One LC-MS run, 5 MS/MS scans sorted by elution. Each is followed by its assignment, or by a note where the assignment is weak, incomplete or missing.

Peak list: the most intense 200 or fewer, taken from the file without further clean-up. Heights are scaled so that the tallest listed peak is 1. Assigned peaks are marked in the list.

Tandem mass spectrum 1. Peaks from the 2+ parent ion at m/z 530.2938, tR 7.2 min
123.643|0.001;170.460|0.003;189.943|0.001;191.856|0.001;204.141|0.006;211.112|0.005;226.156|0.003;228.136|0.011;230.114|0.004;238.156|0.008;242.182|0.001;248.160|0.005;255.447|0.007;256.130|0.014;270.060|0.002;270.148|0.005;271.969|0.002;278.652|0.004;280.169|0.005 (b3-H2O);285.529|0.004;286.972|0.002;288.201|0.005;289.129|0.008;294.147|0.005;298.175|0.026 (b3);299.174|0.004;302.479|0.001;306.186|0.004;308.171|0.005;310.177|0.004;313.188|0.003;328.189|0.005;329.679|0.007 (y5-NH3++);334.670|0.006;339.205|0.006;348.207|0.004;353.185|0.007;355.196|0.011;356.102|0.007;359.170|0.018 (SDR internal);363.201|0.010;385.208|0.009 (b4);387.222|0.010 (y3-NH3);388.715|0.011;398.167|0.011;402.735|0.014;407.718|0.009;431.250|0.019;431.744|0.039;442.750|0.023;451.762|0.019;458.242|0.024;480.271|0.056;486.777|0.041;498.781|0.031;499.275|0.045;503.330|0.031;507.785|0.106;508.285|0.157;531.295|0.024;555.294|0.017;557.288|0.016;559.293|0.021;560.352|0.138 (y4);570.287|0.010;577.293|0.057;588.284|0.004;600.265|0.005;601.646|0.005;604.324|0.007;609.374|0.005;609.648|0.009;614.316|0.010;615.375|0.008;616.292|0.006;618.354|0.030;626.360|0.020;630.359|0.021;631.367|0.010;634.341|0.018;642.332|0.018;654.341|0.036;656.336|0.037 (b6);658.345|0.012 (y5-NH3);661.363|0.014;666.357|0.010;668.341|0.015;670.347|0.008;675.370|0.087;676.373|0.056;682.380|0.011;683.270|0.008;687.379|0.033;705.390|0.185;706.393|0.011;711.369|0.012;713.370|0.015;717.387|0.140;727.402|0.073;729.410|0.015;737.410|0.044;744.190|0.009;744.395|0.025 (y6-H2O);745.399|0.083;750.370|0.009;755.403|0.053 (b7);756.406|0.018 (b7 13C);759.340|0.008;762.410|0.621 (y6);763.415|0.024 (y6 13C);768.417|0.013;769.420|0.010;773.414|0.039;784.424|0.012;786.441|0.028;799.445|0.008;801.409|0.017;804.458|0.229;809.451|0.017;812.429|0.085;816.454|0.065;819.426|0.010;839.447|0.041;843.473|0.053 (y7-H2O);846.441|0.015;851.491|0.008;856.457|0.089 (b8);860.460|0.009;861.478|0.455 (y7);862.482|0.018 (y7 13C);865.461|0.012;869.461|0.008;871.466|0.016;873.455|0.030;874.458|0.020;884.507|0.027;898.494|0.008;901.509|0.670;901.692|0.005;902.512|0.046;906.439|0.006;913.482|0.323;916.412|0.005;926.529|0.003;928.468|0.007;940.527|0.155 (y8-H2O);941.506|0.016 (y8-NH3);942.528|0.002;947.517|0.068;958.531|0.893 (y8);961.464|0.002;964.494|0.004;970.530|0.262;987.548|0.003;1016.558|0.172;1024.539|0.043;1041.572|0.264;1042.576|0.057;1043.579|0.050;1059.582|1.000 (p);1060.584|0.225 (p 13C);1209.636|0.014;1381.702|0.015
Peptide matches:
1. TPVSDRVTK(cam) (prob. 45%)
2. TPVSD(cam)RVTK (prob. 10%)

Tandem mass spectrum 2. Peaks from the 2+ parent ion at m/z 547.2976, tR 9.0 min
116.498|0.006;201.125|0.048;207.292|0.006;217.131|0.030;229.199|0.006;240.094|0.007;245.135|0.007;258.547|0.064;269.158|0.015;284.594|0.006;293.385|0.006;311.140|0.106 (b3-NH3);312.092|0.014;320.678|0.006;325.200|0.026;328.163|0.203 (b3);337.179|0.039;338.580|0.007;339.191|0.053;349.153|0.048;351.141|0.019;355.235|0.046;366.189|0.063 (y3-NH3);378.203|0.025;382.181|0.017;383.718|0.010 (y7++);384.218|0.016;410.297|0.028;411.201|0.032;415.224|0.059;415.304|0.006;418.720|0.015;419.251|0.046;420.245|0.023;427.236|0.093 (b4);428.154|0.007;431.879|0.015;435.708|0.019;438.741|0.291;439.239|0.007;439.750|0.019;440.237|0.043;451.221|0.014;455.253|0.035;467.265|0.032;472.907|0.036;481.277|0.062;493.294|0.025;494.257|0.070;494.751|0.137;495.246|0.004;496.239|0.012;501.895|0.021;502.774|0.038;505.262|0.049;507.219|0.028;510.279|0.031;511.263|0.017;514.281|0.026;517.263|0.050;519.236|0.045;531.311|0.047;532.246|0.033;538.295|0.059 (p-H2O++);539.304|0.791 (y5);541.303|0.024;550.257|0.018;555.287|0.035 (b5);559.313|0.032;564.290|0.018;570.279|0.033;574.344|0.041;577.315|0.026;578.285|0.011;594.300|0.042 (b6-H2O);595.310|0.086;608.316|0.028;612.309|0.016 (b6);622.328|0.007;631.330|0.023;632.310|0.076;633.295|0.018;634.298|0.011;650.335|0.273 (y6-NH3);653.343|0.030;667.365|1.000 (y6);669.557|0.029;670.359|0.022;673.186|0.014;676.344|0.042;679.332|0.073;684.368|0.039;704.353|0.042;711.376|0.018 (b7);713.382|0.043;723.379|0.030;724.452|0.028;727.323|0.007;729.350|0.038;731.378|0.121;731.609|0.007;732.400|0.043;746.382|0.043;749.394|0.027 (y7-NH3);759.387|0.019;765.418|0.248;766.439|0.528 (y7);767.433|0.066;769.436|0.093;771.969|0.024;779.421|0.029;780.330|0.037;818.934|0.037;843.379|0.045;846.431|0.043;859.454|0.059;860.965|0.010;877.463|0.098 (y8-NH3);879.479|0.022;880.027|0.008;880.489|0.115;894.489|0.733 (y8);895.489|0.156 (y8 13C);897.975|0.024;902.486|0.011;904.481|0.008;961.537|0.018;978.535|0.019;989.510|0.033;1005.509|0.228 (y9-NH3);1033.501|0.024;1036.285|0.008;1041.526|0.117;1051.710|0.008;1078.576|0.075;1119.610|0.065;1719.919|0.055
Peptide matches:
1. AQQVQGVHAR (prob. 99%)

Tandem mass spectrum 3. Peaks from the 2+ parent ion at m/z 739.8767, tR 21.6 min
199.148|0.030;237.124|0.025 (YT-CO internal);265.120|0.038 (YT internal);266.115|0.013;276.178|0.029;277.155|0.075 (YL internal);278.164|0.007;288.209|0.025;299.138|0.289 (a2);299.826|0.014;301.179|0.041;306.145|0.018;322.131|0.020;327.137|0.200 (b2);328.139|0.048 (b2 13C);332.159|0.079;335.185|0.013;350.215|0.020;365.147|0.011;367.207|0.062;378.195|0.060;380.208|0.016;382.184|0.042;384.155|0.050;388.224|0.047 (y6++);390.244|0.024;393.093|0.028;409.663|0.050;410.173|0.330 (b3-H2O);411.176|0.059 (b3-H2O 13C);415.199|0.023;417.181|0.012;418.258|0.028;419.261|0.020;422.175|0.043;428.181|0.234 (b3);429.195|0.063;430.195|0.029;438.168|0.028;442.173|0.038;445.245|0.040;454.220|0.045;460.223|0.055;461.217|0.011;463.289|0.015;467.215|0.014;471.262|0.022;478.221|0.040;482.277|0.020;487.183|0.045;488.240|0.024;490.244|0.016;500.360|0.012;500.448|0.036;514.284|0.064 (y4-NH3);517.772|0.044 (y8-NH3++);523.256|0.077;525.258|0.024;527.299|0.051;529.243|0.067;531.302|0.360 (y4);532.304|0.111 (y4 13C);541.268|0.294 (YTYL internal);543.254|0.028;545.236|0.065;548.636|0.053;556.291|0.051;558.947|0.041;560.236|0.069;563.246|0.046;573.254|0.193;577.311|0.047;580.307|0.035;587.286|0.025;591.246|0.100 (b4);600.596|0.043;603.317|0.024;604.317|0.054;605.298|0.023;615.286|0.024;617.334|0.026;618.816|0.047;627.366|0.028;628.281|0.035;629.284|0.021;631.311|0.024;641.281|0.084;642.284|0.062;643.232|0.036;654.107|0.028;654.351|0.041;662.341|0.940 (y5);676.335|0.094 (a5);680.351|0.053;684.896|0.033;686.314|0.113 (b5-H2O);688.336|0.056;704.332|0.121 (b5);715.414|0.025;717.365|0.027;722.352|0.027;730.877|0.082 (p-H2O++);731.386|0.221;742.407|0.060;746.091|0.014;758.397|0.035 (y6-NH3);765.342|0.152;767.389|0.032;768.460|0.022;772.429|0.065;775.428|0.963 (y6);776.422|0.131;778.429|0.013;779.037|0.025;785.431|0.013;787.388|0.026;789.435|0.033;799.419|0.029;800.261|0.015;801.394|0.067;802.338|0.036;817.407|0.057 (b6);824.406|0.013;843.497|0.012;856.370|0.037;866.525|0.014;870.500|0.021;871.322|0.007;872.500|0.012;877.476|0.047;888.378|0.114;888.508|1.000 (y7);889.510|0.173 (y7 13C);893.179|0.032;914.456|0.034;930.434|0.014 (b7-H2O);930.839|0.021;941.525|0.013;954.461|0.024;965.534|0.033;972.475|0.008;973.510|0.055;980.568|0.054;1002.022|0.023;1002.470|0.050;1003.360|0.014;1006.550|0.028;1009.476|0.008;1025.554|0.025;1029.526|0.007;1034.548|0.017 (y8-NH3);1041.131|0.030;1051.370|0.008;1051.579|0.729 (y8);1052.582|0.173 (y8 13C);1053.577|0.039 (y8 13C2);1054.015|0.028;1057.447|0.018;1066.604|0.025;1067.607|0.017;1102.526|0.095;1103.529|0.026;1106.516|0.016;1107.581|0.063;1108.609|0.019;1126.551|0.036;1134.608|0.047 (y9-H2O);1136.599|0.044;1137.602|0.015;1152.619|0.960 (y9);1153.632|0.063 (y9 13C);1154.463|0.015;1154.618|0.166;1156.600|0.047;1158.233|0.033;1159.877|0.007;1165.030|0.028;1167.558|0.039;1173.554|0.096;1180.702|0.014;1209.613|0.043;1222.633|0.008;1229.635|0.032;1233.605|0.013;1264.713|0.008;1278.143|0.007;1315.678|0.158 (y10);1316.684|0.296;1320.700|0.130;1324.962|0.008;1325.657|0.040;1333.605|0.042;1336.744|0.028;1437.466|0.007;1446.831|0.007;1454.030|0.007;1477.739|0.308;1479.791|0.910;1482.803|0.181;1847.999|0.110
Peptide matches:
1. YYTYLIMNK(cam)GR (prob. 70%)

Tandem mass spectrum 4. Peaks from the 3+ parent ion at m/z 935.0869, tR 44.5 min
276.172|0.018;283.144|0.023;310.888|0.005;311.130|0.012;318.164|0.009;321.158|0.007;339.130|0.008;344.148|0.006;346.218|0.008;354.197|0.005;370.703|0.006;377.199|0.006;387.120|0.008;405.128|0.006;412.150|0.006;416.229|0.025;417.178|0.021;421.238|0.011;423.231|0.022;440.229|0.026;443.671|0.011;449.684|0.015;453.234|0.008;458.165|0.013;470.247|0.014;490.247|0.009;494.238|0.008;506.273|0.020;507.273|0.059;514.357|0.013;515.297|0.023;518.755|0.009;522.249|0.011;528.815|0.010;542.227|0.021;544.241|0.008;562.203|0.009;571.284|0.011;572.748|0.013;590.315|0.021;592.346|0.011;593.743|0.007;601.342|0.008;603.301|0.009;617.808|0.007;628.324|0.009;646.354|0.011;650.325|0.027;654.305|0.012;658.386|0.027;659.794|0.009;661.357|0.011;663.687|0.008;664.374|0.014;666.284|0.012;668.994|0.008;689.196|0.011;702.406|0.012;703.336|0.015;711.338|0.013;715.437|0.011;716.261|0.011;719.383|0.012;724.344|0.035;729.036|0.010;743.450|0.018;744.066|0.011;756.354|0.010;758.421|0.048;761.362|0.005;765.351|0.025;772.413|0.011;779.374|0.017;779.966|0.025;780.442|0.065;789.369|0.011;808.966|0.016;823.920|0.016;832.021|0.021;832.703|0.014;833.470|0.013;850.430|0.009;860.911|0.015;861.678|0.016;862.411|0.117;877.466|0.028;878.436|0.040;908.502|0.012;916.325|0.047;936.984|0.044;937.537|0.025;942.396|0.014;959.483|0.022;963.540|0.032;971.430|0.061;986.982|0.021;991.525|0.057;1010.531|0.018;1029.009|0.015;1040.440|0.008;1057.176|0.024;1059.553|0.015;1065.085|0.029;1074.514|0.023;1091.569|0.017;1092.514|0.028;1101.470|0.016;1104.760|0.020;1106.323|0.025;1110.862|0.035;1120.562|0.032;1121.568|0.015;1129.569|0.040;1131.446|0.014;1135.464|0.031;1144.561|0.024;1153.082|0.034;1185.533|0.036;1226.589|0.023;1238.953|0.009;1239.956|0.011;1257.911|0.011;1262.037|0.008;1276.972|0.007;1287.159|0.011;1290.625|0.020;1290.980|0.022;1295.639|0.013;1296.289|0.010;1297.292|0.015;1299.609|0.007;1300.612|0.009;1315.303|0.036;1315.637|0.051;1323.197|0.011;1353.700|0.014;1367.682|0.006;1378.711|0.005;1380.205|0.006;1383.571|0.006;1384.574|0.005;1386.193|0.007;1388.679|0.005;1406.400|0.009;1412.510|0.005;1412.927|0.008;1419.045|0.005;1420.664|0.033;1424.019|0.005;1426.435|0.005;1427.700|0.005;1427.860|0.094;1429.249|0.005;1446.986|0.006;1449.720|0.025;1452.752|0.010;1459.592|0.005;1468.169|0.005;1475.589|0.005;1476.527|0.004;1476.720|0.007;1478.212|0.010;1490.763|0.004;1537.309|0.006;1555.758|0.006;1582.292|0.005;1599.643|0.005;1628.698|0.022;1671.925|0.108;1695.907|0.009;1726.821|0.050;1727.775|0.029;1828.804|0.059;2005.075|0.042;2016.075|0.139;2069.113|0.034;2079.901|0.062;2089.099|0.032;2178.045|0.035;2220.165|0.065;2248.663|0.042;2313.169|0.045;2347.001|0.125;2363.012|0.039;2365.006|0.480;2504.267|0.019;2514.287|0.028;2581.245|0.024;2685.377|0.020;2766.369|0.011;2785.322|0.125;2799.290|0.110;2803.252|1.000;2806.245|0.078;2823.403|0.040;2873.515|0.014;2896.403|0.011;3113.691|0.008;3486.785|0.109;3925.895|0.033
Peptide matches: unidentified

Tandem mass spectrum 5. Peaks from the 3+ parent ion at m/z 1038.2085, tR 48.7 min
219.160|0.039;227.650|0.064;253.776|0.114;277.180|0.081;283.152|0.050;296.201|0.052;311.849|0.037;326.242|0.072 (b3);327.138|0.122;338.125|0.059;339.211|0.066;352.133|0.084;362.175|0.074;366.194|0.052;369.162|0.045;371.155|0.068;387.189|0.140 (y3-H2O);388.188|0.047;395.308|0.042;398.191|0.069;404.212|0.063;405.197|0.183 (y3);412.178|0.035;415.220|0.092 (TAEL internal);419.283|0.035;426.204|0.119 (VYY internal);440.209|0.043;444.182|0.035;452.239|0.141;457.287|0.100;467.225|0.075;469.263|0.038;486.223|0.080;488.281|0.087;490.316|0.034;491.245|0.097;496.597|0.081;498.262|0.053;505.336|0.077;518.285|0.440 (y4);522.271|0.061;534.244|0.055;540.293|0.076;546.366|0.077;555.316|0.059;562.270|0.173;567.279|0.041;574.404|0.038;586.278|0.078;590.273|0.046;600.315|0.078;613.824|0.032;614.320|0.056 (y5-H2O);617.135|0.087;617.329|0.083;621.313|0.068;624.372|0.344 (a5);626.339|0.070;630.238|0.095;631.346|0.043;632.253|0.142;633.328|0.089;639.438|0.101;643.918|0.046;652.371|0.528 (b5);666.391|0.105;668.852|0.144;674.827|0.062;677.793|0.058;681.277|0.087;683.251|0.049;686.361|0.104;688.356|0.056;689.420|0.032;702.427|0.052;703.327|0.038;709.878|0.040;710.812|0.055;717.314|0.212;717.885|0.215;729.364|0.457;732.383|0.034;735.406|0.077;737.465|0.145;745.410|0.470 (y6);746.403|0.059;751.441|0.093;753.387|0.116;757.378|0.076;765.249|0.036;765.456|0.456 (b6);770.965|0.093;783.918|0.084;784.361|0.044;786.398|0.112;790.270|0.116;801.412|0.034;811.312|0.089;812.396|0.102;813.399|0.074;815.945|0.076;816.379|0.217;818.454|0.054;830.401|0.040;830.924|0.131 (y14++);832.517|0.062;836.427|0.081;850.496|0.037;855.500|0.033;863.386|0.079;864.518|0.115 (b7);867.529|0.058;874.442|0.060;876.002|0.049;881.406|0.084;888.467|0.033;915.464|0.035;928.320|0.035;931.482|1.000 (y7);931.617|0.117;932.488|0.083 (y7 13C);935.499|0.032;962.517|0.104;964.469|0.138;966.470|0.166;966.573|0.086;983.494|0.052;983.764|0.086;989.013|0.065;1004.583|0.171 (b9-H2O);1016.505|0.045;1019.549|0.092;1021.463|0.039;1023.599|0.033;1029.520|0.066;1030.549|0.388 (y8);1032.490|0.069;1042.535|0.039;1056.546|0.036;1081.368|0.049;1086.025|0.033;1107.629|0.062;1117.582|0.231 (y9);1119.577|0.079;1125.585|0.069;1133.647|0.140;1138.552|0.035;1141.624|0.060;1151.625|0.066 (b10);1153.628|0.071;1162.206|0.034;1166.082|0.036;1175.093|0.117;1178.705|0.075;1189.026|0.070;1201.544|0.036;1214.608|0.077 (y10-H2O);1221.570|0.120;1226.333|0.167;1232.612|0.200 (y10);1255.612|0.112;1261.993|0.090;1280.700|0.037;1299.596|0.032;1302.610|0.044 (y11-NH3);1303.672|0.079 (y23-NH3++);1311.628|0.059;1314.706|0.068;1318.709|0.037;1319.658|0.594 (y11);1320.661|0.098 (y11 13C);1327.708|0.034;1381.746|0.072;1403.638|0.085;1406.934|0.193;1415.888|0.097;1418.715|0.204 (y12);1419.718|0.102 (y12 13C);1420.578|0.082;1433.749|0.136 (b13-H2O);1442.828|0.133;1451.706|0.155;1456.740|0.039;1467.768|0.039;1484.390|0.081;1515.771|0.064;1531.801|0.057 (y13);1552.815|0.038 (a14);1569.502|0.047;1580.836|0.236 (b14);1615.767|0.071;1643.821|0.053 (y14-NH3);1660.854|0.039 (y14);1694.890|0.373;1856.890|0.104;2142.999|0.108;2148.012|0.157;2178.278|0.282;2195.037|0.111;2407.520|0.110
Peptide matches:
1. LLVYYIVTGEQTAELVSDSVWLNIEEK isolated at M+1 (prob. 85%)
2. LLVYYIVTGEQ(deam)TAELVSDSVWLNIEEK (prob. 5%)

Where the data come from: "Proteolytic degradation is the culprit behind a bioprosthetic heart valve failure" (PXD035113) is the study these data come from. Sample origin: Homo sapiens. Peptides were generated by digestion with trypsin. Analysis was carried out on maXis.